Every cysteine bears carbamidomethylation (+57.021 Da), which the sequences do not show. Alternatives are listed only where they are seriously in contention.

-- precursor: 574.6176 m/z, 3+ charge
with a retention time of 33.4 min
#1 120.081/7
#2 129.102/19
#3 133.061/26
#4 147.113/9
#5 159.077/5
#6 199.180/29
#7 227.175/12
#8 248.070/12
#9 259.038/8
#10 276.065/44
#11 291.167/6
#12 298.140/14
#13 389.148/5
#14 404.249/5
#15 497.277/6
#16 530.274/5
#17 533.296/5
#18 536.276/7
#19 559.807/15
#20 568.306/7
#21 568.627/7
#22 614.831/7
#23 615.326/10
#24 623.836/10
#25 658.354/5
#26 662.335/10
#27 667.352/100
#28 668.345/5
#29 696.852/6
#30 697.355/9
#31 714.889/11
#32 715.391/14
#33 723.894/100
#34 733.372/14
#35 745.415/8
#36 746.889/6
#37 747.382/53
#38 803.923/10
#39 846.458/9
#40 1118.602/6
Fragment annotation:
y1 +K 147.113
y3 +GS 291.167
y4 +L 404.249
y5 +E 533.296
y6 +E 662.335
y7 +A 733.372
y8 +L 846.458
y11 +SGK 1118.602
y11++ 559.807
y12++ +Q 623.836
y13++ +S 667.352
y14++ +L 723.894
y15+++ +C 536.276
b2 +DC 276.065
b3 +L 389.148
y1-H2O 129.102
y12-H2O++ 614.831
y12-NH3++ 615.326
y14-H2O++ 714.889
a2 248.070
y14-H2O++ M+1 715.391
Sequences that fit:
- DCLSQSGKLAEELGSK (very strong)
Elemental formula: C70H120N20O28S
Calculated mass: 1720.8302 Da
Backbone bonds with an ion: 12 of 15

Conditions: Conditions of this sample: run type: standard. Precursor fragmentation: HCD. No biological sample was used; the peptides were synthesised.